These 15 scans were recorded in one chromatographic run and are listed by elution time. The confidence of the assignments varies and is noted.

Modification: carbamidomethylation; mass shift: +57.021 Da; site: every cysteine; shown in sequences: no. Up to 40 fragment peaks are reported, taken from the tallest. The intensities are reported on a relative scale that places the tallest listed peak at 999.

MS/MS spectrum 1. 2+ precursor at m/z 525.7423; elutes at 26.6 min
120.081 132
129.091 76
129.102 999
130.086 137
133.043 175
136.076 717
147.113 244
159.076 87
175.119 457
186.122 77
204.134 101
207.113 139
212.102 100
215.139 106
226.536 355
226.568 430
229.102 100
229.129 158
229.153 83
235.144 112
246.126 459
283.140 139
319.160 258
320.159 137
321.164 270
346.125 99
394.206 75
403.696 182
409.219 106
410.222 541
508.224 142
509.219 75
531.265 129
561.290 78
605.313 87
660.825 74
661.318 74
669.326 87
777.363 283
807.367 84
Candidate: CLSEEIDGK
Confidence: 0.98
Modified residues: only the fixed ones
Calculated mass: 1049.4699 Da
Measured neutral mass: 1049.470 Da
Order taken from the database: C1-L2, S3-E4, E5-I6
Labelled peaks: y1 = 147.113 | y2 = 204.134 | y3 = 319.160 | y5 = 561.290 | y7 = 777.363 | y1-H2O = 129.102 | y1-NH3 = 130.086 | y2-H2O = 186.122 | a1 = 133.043 | a2 = 246.126 | int(SEE) = 346.125

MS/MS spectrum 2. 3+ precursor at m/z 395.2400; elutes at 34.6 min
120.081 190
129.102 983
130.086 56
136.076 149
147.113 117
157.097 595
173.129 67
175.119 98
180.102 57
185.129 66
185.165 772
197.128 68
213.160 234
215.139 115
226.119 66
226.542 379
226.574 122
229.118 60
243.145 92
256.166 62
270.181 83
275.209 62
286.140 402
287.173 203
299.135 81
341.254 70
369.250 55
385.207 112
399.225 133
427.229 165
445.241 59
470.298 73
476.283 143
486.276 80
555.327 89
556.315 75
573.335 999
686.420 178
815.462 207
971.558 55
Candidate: IVGVEIPSNKK
Confidence: 0.99
Modified residues: none
Calculated mass: 1182.6972 Da
Measured neutral mass: 1182.698 Da
Order taken from the database: I1-V2, S8-N9
Labelled peaks: y1 = 147.113 | y2 = 275.209 | y4 = 476.283 | y5 = 573.335 | y5²⁺ = 287.173 | y6 = 686.420 | y7 = 815.462 | y9 = 971.558 | y9²⁺ = 486.276 | b2 = 213.160 | b3 = 270.181 | b4 = 369.250 | y1-H2O = 129.102 | y1-NH3 = 130.086 | y5-H2O = 555.327 | y5-NH3 = 556.315 | y7-H2O²⁺ = 399.225 | a2 = 185.165 | a4 = 341.254 | int(VG) = 157.097 | int(VE) = 229.118 | int(NK) = 243.145 | int(VGV) = 256.166 | int(GVE) = 286.140 | int(PSN) = 299.135 | int(VGVE) = 385.207 | int(PSNK) = 427.229

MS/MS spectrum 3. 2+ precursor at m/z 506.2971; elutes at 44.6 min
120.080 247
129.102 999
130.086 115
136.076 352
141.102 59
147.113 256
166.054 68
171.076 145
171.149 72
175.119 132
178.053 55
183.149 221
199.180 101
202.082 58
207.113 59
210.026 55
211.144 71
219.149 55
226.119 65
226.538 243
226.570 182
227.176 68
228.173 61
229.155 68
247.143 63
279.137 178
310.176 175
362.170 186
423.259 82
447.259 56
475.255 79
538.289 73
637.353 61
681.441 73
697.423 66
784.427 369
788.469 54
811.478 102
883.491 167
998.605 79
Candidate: KVFVDLYK
Confidence: 0.99
Modified residues: none
Calculated mass: 1010.5801 Da
Measured neutral mass: 1010.580 Da
Order taken from the database: none
Labelled peaks: y1 = 147.113 | y2 = 310.176 | y3 = 423.259 | y4 = 538.289 | y5 = 637.353 | y6 = 784.427 | y7 = 883.491 | b2 = 228.173 | y1-H2O = 129.102 | y1-NH3 = 130.086 | b2-NH3 = 211.144 | int(FVD) = 362.170 | int(FVDL) = 475.255 | immonium F = 120.080 | immonium Y = 136.076

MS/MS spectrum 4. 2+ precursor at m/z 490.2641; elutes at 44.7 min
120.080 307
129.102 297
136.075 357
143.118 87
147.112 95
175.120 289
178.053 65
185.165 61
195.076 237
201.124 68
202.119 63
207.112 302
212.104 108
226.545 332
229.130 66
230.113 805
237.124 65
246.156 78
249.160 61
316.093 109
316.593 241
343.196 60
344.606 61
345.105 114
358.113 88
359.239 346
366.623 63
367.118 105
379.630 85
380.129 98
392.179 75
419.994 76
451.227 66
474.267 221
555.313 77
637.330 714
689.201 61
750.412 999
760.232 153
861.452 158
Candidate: TQIYDIAR
Confidence: 0.99
Modified residues: none
Calculated mass: 978.5134 Da
Measured neutral mass: 978.514 Da
Order taken from the database: T1-Q2
Labelled peaks: y1 = 175.120 | y2 = 246.156 | y3 = 359.239 | y4 = 474.267 | y5 = 637.330 | y6 = 750.412 | b2 = 230.113 | b3 = 343.196 | y2-NH3 = 229.130 | y7-NH3 = 861.452 | b2-H2O = 212.104 | a2 = 202.119 | int(IYD) = 392.179 | immonium Y = 136.075

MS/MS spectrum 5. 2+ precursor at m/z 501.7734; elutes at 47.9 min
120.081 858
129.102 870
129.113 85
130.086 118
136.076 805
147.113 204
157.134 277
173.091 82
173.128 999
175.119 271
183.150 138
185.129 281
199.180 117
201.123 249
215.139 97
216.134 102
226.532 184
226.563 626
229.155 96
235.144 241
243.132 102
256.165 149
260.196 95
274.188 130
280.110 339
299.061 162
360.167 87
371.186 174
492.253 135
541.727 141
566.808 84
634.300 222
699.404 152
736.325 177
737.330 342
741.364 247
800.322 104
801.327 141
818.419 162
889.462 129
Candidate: LAALGEMAAR
Confidence: 0.90
Modified residues: none
Calculated mass: 1001.5328 Da
Measured neutral mass: 1001.532 Da
Order taken from the database: G5-A9
Labelled peaks: y1 = 175.119 | y6 = 634.300 | y8 = 818.419 | y9 = 889.462 | b2 = 185.129 | b3 = 256.165 | a2 = 157.134 | immonium R = 129.113

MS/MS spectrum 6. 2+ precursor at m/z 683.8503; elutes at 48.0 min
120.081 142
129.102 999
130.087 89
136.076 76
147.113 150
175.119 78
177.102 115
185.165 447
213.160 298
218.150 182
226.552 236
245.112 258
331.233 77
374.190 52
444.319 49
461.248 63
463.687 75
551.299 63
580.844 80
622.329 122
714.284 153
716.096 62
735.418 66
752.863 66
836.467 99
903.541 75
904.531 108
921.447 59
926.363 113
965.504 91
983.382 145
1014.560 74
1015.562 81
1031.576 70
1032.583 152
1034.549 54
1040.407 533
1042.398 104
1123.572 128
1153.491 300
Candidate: GSVGTETLAVYNR
Confidence: 0.90
Modified residues: none
Calculated mass: 1365.6888 Da
Measured neutral mass: 1365.686 Da
Order taken from the database: G1-V3, G4-T5, V10-N12
Labelled peaks: y1 = 175.119 | y4 = 551.299 | y5 = 622.329 | y6 = 735.418 | y7 = 836.467 | y8 = 965.504 | y10 = 1123.572 | immonium Y = 136.076

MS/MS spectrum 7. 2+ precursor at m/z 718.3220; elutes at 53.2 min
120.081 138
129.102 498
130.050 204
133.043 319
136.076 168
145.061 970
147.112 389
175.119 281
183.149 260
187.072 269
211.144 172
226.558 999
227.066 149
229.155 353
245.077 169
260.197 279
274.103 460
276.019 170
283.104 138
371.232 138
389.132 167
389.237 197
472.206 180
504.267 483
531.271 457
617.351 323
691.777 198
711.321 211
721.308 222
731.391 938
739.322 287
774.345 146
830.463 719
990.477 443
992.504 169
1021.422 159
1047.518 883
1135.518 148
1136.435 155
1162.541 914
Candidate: SGEDGCVNLDELK
Confidence: 0.99
Modified residues: only the fixed ones
Calculated mass: 1434.6297 Da
Measured neutral mass: 1434.629 Da
Order taken from the database: S1-G2, G5-C6
Labelled peaks: y1 = 147.112 | y2 = 260.197 | y3 = 389.237 | y4 = 504.267 | y5 = 617.351 | y6 = 731.391 | y7 = 830.463 | y9 = 1047.518 | y10 = 1162.541 | b2 = 145.061 | b3 = 274.103 | b4 = 389.132 | y1-H2O = 129.102 | y3-H2O = 371.232 | int(GE) = 187.072 | int(ED-H2O) = 227.066 | int(ED) = 245.077 | int(NLDE) = 472.206 | immonium C(cam) = 133.043

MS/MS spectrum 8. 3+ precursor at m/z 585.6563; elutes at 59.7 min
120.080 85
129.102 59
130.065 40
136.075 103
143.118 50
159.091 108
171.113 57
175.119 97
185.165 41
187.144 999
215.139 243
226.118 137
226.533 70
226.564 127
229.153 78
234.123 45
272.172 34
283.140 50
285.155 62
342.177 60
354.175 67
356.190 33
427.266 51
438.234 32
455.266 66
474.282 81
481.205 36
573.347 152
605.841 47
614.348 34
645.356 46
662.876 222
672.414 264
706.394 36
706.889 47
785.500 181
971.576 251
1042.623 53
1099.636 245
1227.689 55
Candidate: TLESPQGAWIVVNGKR
Confidence: 0.99
Modified residues: none
Calculated mass: 1753.9475 Da
Measured neutral mass: 1753.947 Da
Order taken from the database: T1-L2, N13-K15
Labelled peaks: y1 = 175.119 | y4 = 474.282 | y5 = 573.347 | y6 = 672.414 | y7 = 785.500 | y8 = 971.576 | y9 = 1042.623 | y10 = 1099.636 | y11 = 1227.689 | y11²⁺ = 614.348 | y12²⁺ = 662.876 | y13²⁺ = 706.394 | b2 = 215.139 | y11-NH3²⁺ = 605.841 | a2 = 187.144 | int(PQ) = 226.118 | int(PQG) = 283.140 | int(PQGA) = 354.175 | immonium W = 159.091

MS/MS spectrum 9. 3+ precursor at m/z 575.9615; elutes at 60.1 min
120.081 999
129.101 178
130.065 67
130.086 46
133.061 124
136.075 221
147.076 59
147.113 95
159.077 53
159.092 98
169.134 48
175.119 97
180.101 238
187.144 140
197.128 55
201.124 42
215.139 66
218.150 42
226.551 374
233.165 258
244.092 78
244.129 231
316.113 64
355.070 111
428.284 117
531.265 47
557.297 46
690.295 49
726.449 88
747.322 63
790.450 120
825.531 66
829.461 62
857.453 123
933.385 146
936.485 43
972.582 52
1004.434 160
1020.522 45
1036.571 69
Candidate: LM[+15.9949]DQWFVSM[+15.9949]KPLAK
Confidence: 0.90
Modified residues: oxidation on M2 and oxidation on M9
Calculated mass: 1724.8630 Da
Measured neutral mass: 1724.863 Da
Order taken from the database: L1-W5, F6-V7, S8-K10, P11-L12
Labelled peaks: y1 = 147.113 | y2 = 218.150 | y4 = 428.284 | y7 = 790.450 | y9 = 1036.571 | b5 = 690.295 | y1-H2O = 129.101 | y1-NH3 = 130.086 | y2-NH3 = 201.124 | y7-CH4SO = 726.449 | y9-CH4SO = 972.582 | b2-CH4SO = 197.128 | immonium F = 120.081 | immonium W = 159.092

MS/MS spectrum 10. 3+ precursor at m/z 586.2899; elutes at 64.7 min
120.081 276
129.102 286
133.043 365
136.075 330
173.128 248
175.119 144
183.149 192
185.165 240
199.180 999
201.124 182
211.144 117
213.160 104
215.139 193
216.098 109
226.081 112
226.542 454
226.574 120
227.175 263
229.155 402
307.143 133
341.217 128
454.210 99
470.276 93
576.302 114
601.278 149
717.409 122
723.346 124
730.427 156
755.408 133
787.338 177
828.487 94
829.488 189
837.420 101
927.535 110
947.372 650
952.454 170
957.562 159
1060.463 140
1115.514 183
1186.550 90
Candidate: LLENTAYDFNWKDK
Confidence: 0.90
Modified residues: none
Calculated mass: 1755.8468 Da
Measured neutral mass: 1755.848 Da
Order taken from the database: E3-T5, F9-K14
Labelled peaks: y6 = 837.420 | y7 = 952.454 | y8 = 1115.514 | y9 = 1186.550 | b2 = 227.175 | y1-H2O = 129.102 | a2 = 199.180 | immonium F = 120.081 | immonium Y = 136.075

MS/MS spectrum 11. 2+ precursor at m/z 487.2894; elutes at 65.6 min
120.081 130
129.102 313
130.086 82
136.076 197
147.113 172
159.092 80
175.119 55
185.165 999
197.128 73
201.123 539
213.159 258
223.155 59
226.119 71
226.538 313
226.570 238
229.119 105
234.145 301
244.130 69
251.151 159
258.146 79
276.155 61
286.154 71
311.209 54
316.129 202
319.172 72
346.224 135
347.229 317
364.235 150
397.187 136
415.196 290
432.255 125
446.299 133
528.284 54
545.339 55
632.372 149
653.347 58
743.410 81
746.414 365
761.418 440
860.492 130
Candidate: LVEWVISK
Confidence: 0.99
Modified residues: none
Calculated mass: 972.5644 Da
Measured neutral mass: 972.564 Da
Order taken from the database: none
Labelled peaks: y1 = 147.113 | y2 = 234.145 | y3 = 347.229 | y4 = 446.299 | y5 = 632.372 | y6 = 761.418 | y7 = 860.492 | b2 = 213.159 | b4 = 528.284 | y1-H2O = 129.102 | y1-NH3 = 130.086 | y6-H2O = 743.410 | a2 = 185.165 | int(IS) = 201.123 | int(VE) = 229.119 | int(WV) = 286.154 | int(EW) = 316.129 | int(VEW-H2O) = 397.187 | int(VEW) = 415.196 | immonium W = 159.092

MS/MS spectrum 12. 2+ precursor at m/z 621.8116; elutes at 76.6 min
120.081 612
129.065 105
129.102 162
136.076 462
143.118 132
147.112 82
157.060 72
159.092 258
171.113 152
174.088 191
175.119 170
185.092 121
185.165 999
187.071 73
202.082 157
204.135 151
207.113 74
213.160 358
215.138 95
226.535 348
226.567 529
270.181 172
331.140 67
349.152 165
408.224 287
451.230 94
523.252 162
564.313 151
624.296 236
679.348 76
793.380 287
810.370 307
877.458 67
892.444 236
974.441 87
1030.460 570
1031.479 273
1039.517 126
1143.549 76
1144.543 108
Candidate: VLGYWTDGFGK
Confidence: 0.99
Modified residues: none
Calculated mass: 1241.6081 Da
Measured neutral mass: 1241.609 Da
Order taken from the database: G8-F9
Labelled peaks: y1 = 147.112 | y2 = 204.135 | y4 = 408.224 | y5 = 523.252 | y6 = 624.296 | y7 = 810.370 | y9 = 1030.460 | y10 = 1143.549 | b2 = 213.160 | b3 = 270.181 | y1-H2O = 129.102 | a2 = 185.165 | int(LG-CO) = 143.118 | int(LG) = 171.113 | immonium F = 120.081 | immonium Y = 136.076 | immonium W = 159.092

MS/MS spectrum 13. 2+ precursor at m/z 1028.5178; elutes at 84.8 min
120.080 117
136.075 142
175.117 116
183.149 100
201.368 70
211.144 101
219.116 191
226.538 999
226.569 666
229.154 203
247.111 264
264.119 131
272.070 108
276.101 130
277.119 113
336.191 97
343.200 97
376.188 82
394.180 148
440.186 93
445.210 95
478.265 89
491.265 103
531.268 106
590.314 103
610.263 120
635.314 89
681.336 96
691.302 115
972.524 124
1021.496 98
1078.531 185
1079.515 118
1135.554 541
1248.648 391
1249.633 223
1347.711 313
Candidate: M[+15.9949]VFDTVVIGGGPGGYVCAIK
Confidence: 0.90
Modified residues: oxidation on M1
Calculated mass: 2055.0169 Da
Measured neutral mass: 2055.021 Da
Order taken from the database: M1-V2, D4-T5, G11-V16, C17-K20
Labelled peaks: y4 = 491.265 | y10 = 1021.496 | y11 = 1078.531 | y12 = 1135.554 | y13 = 1248.648 | y14 = 1347.711 | b2 = 247.111 | b3 = 394.180 | b5 = 610.263 | y11-NH3²⁺ = 531.268 | b4-CH4SO = 445.210 | b6-H2O = 691.302 | a2 = 219.116 | immonium F = 120.080 | immonium Y = 136.075

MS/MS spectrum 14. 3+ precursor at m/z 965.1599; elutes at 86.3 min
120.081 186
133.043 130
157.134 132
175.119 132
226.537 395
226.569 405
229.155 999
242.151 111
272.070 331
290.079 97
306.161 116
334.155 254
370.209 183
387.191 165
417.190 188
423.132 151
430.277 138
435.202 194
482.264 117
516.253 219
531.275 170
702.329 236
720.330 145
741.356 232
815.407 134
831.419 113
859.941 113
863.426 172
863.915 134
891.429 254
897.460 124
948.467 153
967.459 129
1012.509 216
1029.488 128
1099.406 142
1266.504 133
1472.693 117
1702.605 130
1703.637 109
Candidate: AIGAGLAM[+15.9949]GIGAIGPGVGEGSIGAHAM[+15.9949]DAIAR
Confidence: 0.55
Other possibilities: something unlisted, 0.45
Measured neutral mass: 2892.458 Da
Labelled peaks: y1 = 175.119 | y4 = 430.277 | y19²⁺ = 891.429 | b3 = 242.151 | b5 = 370.209 | a2 = 157.134

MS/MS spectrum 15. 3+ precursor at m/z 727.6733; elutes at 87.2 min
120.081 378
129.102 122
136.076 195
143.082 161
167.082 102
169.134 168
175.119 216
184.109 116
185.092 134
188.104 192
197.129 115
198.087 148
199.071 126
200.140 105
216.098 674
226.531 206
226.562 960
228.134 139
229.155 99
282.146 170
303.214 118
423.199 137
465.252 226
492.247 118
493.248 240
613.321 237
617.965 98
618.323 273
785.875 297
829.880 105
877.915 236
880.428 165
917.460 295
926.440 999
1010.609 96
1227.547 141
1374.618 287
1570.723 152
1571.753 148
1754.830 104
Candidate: NTNPPSPVFSEMFDWEKR
Confidence: 0.99
Modified residues: none
Calculated mass: 2179.9997 Da
Measured neutral mass: 2179.998 Da
Order taken from the database: N1-T2, P5-S6, P7-V8, S10-M12, F13-E16
Labelled peaks: y1 = 175.119 | y2 = 303.214 | y6 = 880.428 | y9 = 1227.547 | y10 = 1374.618 | y12 = 1570.723 | y12²⁺ = 785.875 | y14 = 1754.830 | y14²⁺ = 877.915 | y15²⁺ = 926.440 | y15³⁺ = 617.965 | b2 = 216.098 | b2-H2O = 198.087 | b2-NH3 = 199.071 | a2 = 188.104 | int(PS-H2O) = 167.082 | int(PV-CO) = 169.134 | int(PS) = 185.092 | int(PV) = 197.129 | int(PPS) = 282.146 | immonium F = 120.081

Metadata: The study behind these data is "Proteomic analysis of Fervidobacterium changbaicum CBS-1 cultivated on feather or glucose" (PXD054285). The sample originates from Fervidobacterium changbaicum. Sample conditions: strain: CBS-1; genome: CP026721. Protease used: trypsin. Data acquired on Orbitrap Exploris 480.